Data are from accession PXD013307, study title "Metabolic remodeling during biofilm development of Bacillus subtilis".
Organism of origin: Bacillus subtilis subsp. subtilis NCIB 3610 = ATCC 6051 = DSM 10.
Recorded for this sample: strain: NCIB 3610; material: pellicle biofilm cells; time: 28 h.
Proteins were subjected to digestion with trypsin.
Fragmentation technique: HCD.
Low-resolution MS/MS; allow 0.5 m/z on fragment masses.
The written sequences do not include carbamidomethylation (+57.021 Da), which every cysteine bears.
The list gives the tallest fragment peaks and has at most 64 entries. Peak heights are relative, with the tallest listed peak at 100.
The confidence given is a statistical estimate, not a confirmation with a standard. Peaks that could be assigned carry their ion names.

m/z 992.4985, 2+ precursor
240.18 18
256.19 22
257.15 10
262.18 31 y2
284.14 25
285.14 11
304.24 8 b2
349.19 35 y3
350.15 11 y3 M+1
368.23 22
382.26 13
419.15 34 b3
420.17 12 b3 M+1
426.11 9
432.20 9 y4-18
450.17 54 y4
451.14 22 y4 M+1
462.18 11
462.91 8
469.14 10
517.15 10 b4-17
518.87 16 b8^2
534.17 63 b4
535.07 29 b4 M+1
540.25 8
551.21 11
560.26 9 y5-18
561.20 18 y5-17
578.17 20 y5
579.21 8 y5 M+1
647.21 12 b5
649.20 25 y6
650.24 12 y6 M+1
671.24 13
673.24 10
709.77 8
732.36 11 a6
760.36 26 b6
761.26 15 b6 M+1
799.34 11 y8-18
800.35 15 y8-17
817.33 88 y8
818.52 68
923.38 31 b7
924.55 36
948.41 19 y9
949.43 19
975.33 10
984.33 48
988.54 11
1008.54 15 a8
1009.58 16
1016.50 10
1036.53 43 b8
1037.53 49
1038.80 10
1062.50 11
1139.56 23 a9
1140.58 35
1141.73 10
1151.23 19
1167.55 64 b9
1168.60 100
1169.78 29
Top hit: RFDDLLYLMPAAQTSDK 0.99
PTMs: none; Bond coverage: 13 of 16; From protein: Septum site-determining protein MinD (minD, Q01464); Residues: 79-95; Observed mass: 1982.982 Da; Residues whose order the peaks leave open: R1-F2, P10-A11, D16-K17